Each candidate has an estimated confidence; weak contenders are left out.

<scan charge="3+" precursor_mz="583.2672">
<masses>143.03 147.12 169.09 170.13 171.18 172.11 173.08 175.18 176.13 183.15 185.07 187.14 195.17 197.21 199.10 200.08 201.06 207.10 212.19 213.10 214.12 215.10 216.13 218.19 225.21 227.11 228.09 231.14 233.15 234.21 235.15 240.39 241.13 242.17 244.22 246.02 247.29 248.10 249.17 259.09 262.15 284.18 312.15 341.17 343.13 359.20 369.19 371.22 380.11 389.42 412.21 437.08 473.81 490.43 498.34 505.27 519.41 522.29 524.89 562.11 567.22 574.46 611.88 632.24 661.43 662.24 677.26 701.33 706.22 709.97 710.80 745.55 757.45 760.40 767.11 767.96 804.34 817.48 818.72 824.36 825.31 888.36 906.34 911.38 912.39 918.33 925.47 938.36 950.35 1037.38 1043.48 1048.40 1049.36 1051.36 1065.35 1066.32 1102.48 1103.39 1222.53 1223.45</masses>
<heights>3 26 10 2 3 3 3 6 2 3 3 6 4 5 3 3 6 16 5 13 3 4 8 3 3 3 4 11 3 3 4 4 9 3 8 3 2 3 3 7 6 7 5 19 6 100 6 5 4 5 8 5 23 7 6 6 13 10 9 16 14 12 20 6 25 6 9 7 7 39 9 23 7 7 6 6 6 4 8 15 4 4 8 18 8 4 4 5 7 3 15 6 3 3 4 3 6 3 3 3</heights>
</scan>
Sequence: EEAPVSSHSFDSSNVR (99%)
PTMs: none
Molecular formula: C72H110N22O29
Precursor error: -0.6 ppm
Explained intensity: 31%
Cleavages seen: 10 of 15
Protein's organism: Homo sapiens
Assignments: 175.18 -> y1, 231.14 -> a2, 241.13 -> b2-H2O, 259.09 -> b2, 473.81 -> y13 3+, 524.89 -> y9 2+, 562.11 -> y5, 611.88 -> y11 2+, 661.43 -> y12 2+, 677.26 -> y6, 709.97 -> y13 2+, 745.55 -> y14 2+, 824.36 -> y7, 825.31 -> y7 M+1, 911.38 -> y8, 912.39 -> y8 M+1, 1048.40 -> y9, 1049.36 -> y9 M+1, 1222.53 -> y11, 1223.45 -> y11 M+1

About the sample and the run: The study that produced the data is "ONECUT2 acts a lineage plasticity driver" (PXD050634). organism=Homo sapiens. The sample: treatment: Myc-Trap pull-down (bait ONECUT2-myc); extract: Myc-Trap immunoprecipitate, in-gel tryptic digest. Digest: trypsin. Data acquired on Orbitrap Fusion Lumos. Expect fragment mass errors of up to 0.5 m/z.